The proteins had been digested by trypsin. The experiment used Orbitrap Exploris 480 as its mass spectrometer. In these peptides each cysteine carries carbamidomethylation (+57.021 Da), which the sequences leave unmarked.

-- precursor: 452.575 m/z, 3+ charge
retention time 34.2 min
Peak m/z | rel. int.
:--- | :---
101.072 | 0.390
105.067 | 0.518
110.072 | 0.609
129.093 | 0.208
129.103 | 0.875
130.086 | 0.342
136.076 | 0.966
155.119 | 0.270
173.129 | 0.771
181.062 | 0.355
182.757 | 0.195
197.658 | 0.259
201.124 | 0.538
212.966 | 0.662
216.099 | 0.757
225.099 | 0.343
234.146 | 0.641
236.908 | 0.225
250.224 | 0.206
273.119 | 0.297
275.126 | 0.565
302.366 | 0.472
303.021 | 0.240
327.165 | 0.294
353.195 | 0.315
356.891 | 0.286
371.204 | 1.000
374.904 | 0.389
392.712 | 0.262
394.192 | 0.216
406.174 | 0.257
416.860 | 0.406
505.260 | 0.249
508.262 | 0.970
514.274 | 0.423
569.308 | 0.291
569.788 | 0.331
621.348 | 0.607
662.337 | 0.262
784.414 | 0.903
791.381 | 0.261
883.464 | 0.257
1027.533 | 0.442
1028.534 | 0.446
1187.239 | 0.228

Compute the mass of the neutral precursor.
With 1.00728 as the proton mass, (m/z − 1.00728) × 3 = 1354.703 Da.

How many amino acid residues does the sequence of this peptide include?
12 residues in total.

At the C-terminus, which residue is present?
Lysine, i.e. K.

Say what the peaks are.
234.15 -> y2 +SK | 371.20 -> y3 +H | 508.26 -> y4 +H | 621.35 -> y5 +L | 784.41 -> y6 +Y | 392.71 -> y6 2+ | 1027.53 -> y9 +GSV | 514.27 -> y9 2+ | 201.12 -> b2 +LS | 129.10 -> y1-H2O | 130.09 -> y1-NH3 | 353.20 -> y3-H2O | 505.26 -> y9-H2O 2+ | 569.79 -> y10-NH3 2+ | 173.13 -> a2 | 216.10 -> int(SQ) | 225.10 -> int(HS) | 273.12 -> int(SQG) | 275.13 -> int(HH) | 101.07 -> immonium Q | 110.07 -> immonium H | 136.08 -> immonium Y | 1028.53 -> y9 isotope

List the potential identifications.
LSQGSVYLHHSK
Reliability: confident
Other contenders: n/a